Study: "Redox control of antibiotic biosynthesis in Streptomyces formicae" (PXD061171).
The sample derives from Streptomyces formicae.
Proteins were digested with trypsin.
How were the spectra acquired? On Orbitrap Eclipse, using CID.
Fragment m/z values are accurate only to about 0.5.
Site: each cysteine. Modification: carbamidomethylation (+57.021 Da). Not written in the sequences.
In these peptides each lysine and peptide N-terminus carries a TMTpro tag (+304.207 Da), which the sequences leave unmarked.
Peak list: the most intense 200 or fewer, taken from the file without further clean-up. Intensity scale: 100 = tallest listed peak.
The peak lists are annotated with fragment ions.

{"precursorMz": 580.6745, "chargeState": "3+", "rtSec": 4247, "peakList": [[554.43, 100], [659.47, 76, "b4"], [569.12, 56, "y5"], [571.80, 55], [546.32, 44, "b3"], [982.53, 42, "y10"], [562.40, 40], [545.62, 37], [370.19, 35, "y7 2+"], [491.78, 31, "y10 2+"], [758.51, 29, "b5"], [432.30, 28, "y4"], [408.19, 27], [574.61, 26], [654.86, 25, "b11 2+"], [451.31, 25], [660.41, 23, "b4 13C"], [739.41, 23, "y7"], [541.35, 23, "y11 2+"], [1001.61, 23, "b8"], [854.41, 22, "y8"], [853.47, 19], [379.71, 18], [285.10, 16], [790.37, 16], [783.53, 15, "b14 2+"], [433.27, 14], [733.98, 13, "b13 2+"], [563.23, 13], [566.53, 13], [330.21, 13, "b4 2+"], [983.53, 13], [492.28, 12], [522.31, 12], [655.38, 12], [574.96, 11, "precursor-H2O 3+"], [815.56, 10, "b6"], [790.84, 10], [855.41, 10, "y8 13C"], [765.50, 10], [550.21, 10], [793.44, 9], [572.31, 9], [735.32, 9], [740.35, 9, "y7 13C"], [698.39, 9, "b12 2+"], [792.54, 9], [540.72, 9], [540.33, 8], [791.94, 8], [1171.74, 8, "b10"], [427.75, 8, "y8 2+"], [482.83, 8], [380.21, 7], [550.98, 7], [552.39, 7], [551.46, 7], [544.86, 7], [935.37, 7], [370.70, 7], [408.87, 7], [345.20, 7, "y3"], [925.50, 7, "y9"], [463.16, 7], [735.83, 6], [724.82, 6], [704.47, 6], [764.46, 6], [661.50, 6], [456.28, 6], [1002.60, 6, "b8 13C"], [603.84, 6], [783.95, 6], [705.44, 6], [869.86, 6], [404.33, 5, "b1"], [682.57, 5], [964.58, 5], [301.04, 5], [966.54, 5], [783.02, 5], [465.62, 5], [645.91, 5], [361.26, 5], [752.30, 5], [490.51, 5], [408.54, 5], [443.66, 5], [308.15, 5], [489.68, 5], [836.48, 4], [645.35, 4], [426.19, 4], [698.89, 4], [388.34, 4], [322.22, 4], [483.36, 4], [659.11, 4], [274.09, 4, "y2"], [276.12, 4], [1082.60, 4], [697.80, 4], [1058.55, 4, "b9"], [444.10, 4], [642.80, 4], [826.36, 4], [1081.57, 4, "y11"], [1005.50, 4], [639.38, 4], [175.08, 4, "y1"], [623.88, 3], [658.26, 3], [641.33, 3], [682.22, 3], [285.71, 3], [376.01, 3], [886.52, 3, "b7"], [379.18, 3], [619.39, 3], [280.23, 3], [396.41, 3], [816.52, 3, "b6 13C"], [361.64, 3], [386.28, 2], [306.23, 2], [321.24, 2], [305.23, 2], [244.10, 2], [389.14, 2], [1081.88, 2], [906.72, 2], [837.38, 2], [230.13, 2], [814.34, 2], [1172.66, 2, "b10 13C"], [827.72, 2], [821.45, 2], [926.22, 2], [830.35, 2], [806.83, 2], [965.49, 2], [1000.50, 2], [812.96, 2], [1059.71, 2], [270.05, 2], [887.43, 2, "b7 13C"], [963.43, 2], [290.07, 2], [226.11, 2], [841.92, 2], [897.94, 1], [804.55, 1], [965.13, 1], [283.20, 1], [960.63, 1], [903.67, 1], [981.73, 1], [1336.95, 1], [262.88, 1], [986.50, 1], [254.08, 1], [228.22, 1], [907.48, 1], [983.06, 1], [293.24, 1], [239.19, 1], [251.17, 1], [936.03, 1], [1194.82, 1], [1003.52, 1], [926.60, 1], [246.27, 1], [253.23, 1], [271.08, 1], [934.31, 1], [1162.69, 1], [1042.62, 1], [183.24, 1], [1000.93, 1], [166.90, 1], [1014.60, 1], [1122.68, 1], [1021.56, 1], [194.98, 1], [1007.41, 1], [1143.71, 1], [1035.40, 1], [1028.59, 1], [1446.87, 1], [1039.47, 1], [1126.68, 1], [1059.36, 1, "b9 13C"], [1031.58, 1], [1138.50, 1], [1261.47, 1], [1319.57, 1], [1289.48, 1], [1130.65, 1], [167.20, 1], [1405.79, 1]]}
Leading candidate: VAALVGADGLHSAVR 99%
PTMs: only the fixed ones
Elemental formula: C70[13C]7H131N21[15N]2O22
Theoretical neutral mass: 1739.0015 Da
Error: +0.1 ppm
Cleavages seen: 13 of 14
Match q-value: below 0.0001
From protein: Salicylate hydroxylase (KY5_2781c, A0A291Q7W5)
Residues: 156-170
Precursor neutral mass: 1739.002 Da